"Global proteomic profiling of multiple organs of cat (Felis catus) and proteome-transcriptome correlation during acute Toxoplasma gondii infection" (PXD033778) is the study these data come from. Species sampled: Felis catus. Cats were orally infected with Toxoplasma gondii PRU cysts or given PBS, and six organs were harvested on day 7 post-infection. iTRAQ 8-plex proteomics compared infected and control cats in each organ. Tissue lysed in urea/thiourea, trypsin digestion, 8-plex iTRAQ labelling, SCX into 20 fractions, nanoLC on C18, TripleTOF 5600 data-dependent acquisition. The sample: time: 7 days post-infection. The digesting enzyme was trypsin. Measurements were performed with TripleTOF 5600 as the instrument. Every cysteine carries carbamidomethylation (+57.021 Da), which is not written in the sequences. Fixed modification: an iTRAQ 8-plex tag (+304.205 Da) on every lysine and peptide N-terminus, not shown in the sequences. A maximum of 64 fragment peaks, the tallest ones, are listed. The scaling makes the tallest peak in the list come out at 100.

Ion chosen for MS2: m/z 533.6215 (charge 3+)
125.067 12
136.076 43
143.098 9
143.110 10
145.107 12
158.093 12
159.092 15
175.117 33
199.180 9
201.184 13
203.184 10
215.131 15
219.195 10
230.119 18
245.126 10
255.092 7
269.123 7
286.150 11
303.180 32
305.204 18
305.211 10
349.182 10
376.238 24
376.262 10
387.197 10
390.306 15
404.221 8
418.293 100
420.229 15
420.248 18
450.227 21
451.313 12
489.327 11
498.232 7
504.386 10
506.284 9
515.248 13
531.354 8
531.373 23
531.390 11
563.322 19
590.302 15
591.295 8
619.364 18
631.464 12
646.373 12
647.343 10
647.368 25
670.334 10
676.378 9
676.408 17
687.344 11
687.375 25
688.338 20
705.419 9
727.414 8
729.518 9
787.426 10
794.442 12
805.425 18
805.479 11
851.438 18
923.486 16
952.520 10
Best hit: DNLFEIITSSR
Confidence: confident
Chemical formula: C63[13C]7H115N18[15N]O23; Monoisotopic mass: 1597.8618 Da; Matched intensity: 24%; Cleavages seen: 8 of 10; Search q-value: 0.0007; Protein match: PH domain-containing protein (PLEKHA2, A0ABI7ZFH9); Location: 296-306; Protein's organism: Felis catus; Order taken from the database: N2-L3
Peak annotations:
ion	m/z
y1	175.117
y3	349.182
y4	450.227
y5	563.322
y6	676.408
y8	952.520
b1	420.248
b3	647.368
b4	794.442
b5	923.486
y1-17	158.093
y2-17	245.126
y7-18	787.426
a2	506.284
a3	619.364